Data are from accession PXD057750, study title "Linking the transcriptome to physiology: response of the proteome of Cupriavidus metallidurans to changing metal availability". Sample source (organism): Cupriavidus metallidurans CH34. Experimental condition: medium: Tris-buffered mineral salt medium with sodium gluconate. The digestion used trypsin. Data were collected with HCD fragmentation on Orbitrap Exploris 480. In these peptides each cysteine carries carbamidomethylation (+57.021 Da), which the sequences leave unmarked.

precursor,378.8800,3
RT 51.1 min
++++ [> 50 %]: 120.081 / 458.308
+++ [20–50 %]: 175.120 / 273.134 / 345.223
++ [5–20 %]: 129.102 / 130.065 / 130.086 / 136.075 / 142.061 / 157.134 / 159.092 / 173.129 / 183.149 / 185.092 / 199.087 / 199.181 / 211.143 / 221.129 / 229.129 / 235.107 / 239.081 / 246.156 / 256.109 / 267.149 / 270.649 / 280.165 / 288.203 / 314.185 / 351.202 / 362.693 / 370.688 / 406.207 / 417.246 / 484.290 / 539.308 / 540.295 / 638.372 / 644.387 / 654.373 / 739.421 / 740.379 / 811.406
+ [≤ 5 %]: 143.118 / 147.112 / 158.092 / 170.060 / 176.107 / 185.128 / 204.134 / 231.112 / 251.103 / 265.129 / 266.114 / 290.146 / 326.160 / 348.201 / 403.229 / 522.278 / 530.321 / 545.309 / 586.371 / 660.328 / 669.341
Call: PILAAEHIDR
Confidence: 99%
Chemical formula: C50H83N15O15; Error: -1.0 ppm; Bonds covered: 8 of 9; Source protein: LexA repressor (lexA, Q1LLW6); Protein positions: 104-113; Taxon: Cupriavidus metallidurans; Precursor neutral mass: 1133.618 Da; Order not shown by the fragments: P1-I2
Matched peaks: y1-17 158.092; y1 175.120; a2 183.149; b2 211.143; y4^2 270.649; y2 290.146; y5-18^2 326.160; y6^2 370.688; y3 403.229; y7^2 406.207; y4-18 522.278; y4 540.295; y5 669.341; y6 740.379; y7 811.406